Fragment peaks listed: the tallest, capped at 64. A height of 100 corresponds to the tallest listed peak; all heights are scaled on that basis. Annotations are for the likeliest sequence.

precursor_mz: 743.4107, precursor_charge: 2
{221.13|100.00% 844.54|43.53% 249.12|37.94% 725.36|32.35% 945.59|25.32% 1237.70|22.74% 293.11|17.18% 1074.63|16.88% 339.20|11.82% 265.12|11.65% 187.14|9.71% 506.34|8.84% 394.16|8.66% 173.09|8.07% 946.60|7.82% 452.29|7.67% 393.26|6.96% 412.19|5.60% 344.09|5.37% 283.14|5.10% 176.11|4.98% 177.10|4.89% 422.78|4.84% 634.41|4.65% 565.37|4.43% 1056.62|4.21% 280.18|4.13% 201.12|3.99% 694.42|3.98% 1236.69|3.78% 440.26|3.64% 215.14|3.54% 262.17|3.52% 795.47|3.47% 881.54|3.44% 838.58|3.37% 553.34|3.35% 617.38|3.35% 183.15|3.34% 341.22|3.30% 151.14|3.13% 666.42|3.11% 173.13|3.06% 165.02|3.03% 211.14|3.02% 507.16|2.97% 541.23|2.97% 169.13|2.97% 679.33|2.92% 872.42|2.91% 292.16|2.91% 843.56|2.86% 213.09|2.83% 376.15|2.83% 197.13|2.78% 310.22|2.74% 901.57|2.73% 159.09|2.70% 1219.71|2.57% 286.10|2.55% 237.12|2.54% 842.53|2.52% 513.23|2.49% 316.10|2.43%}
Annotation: y1 +K(+4) 151.14, y2 +E 280.18, y3 +L 393.26, y4 +L 506.34, y5 +Q 634.41, y7 +PL 844.54, y7^2+ 422.78, y8 +T 945.59, y9 +E 1074.63, y10 +Y 1237.70, b2 +TF 249.12, b3 +Y 412.19, b4 +E 541.23, y2-H2O 262.17, y5-NH3 617.38, y9-H2O 1056.62, a2 221.13, a4 513.23, PL-CO internal 183.15, PL internal 211.14, YE-CO internal 265.12, YE internal 293.11, PLQ internal 339.20, YET-H2O internal 376.15, YET internal 394.16, PLQL internal 452.29, PLQLL internal 565.37, PLQLLE internal 694.42
First choice: TFYETPLQLLEK(+4), probability 99%
Theoretical neutral mass: 1484.8065 Da
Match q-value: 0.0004
From protein: Macrophage colony-stimulating factor 1 (CSF1, P09603)
Location: 137-148
Neutral mass: 1484.807 Da
Order taken from the database: T1-F2, P6-L7

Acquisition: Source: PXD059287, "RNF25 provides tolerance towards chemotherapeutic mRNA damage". In terms of species, the sample is from Homo sapiens. Sample details: strain: HAP1; material: cells; dose: 5 µM; time: 4 hours; extract: diGly (ubiquitin remnant) peptide enrichment. Digestion: trypsin. The instrument in this experiment was Q Exactive Plus; ions were fragmented by HCD.